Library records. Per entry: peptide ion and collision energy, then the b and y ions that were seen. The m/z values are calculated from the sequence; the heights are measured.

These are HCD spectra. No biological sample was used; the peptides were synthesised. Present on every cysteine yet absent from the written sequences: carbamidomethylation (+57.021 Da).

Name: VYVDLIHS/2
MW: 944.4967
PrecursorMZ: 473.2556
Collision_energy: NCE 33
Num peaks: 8
235.14 999 y4²⁺
243.11 849 y2
263.14 310 b2
356.19 130 y3
469.28 80 y4
584.30 230 y5
683.37 380 y6
846.44 140 y7

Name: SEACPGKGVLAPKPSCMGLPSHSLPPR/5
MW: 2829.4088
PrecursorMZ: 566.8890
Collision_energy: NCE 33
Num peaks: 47
175.12 226 y1
217.08 951 b2
272.17 64 y2
288.12 177 b3
353.70 370 y6²⁺
354.20 113 y10³⁺
369.22 693 y3
394.17 32 b8²⁺
397.22 48 y7²⁺
445.75 644 y8²⁺
448.15 64 b4
451.23 32 y12³⁺
482.31 274 y4
502.29 32 y9²⁺
512.59 258 y14³⁺
530.80 81 y10²⁺
547.27 32 b16³⁺
555.29 113 y15³⁺
569.34 774 y5
587.64 129 y16³⁺
596.32 97 y11²⁺
611.32 177 y17³⁺
649.01 81 y18³⁺
676.33 129 y12²⁺
701.04 81 y20³⁺
706.40 177 y6
719.85 113 y13²⁺
743.74 64 y21³⁺
762.75 64 y22³⁺
768.38 741 y14²⁺
787.34 113 b8
793.43 193 y7
795.10 161 y23³⁺
832.42 81 y15²⁺
880.95 193 y16²⁺
886.41 129 b9
890.48 999 y8
916.47 81 y17²⁺
973.01 64 y18²⁺
999.49 48 b10
1003.57 48 y9
1051.06 48 y20²⁺
1060.59 145 y10
1191.63 48 y11
1351.66 32 y12
1438.69 32 y13
1535.75 64 y14

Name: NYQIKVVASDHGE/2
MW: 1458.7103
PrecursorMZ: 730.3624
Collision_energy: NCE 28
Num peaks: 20
148.06 250 y1
278.11 250 b2
342.14 375 y3
406.17 999 b3
519.26 375 b4
544.20 250 y5
591.81 250 y11²⁺
615.24 500 y6
628.33 624 b11²⁺
656.84 500 b12²⁺
673.34 375 y12²⁺
714.31 500 y7
746.42 250 b6
813.37 749 y8
845.49 250 b7
916.53 125 b8
941.47 874 y9
1054.55 500 y10
1118.58 375 b10
1182.61 250 y11

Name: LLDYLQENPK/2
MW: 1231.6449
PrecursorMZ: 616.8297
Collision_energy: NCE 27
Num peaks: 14
227.18 320 b2
244.17 90 y2
342.20 250 b3
358.21 80 y3
446.23 20 y7²⁺
487.25 100 y4
505.27 80 b4
560.29 40 y9²⁺
615.31 270 y5
618.35 30 b5
728.39 280 y6
891.46 250 y7
1006.48 999 y8
1119.57 110 y9

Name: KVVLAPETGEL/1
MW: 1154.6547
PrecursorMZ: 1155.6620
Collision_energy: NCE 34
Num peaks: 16
228.17 40 b2
261.14 20 y2
327.24 110 b3
419.21 160 y4
440.32 120 b4
511.36 609 b5
548.26 10 y5
608.41 30 b6
645.31 999 y6
716.35 240 y7
737.46 70 b7
829.43 20 y8
838.50 60 b8
895.52 30 b9
928.50 10 y9
1024.57 70 b10

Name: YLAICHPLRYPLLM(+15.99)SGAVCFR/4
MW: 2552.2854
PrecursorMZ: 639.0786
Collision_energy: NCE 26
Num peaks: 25
175.12 25 y1
277.15 185 b2
291.15 25 y4²⁺
348.19 37 b3
472.21 25 y8²⁺
482.22 99 y3
581.29 62 y4
586.65 37 b14³⁺
615.66 12 b15³⁺
645.00 37 y16³⁺
652.32 49 y5
698.35 74 y17³⁺
709.35 74 y6
736.04 49 y18³⁺
749.41 62 b12²⁺
759.72 999 y19³⁺
796.38 123 y7
797.41 160 y20³⁺
805.95 86 b13²⁺
879.47 25 b14²⁺
898.47 136 y15²⁺
943.41 37 y8
951.49 37 b16²⁺
967.00 37 y16²⁺
987.01 37 b17²⁺

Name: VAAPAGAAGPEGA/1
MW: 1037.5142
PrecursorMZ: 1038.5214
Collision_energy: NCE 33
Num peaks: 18
171.11 102 b2
242.15 136 b3
276.12 45 y3
339.20 91 b4
373.17 999 y4
410.24 45 b5
430.19 806 y5
467.26 534 b6
501.23 386 y6
538.30 500 b7
572.27 102 y7
609.34 182 b8
629.29 125 y8
666.36 114 b9
700.33 34 y9
797.38 636 y10
868.42 136 y11
949.47 11 b12

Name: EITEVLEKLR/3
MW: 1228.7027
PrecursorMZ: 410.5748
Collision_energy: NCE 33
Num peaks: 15
175.12 220 y1
208.65 20 y3²⁺
243.13 70 b2
273.17 20 y4²⁺
288.20 200 y2
329.72 310 y5²⁺
379.25 460 y6²⁺
416.30 420 y3
443.77 200 y7²⁺
494.30 470 y8²⁺
545.34 809 y4
658.42 999 y5
757.49 659 y6
886.54 70 y7
987.58 10 y8

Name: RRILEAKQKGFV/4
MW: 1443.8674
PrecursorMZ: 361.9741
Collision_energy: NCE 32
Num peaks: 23
118.09 420 y1
157.11 130 b2²⁺
213.65 30 b3²⁺
265.15 50 y2
270.19 140 b4²⁺
313.21 40 b2
332.54 60 b8³⁺
334.71 999 b5²⁺
370.23 250 b6²⁺
375.24 160 b9³⁺
389.23 60 y7²⁺
394.25 380 b10³⁺
434.28 969 b7²⁺
443.27 160 b11³⁺
450.27 110 y4
498.31 200 b8²⁺
539.38 30 b4
562.36 220 b9²⁺
578.33 30 y5
590.87 140 b10²⁺
668.42 80 b5
739.46 110 b6
867.55 50 b7

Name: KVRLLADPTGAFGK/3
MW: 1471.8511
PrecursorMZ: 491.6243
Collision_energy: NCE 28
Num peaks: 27
147.11 80 y1
204.13 130 y2
305.72 80 b5²⁺
339.18 919 y7²⁺
341.24 120 b6²⁺
351.20 100 y3
384.27 10 b3
396.70 70 y8²⁺
398.76 999 b7²⁺
422.24 50 y4
447.28 80 b8²⁺
479.26 390 y5
497.36 20 b4
497.81 80 b9²⁺
526.32 30 b10²⁺
561.84 80 b11²⁺
580.31 270 y6
610.44 40 b5
623.35 70 y12²⁺
635.37 20 b12²⁺
663.88 40 b13²⁺
672.89 170 y13²⁺
677.36 649 y7
681.48 100 b6
792.39 60 y8
796.50 330 b7
863.43 30 y9

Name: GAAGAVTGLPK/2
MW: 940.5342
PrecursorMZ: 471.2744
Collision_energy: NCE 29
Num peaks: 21
129.07 729 b2
147.11 60 y1
200.10 420 b3
244.17 999 y2
257.12 210 b4
307.70 40 y6²⁺
328.16 200 b5
343.22 30 y7²⁺
357.25 50 y3
371.73 30 y8²⁺
407.25 100 y9²⁺
414.27 240 y4
427.23 50 b6
515.32 719 y5
528.28 20 b7
585.30 10 b8
614.39 709 y6
685.42 370 y7
698.38 20 b9
742.45 999 y8
813.48 440 y9

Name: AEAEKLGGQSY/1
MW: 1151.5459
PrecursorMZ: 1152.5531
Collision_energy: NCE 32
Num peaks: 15
182.08 20 y1
201.09 709 b2
269.11 20 y2
272.12 619 b3
397.17 20 y3
401.17 629 b4
529.26 240 b5
642.35 999 b6
699.37 300 b7
752.39 440 y7
756.39 150 b8
881.44 100 y8
884.45 140 b9
952.47 160 y9
971.48 110 b10

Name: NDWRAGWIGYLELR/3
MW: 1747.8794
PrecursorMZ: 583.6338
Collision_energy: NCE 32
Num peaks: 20
175.12 80 y1
230.08 60 b2
265.67 10 y4²⁺
288.20 190 y2
347.20 10 y5²⁺
417.25 170 y3
443.70 30 b7²⁺
528.75 20 b9²⁺
530.33 300 y4
572.26 20 b4
667.37 40 y11²⁺
693.39 180 y5
700.32 100 b6
750.41 999 y6
760.41 250 y12²⁺
817.93 70 y13²⁺
863.50 100 y7
886.40 350 b7
999.48 30 b8
1056.50 60 b9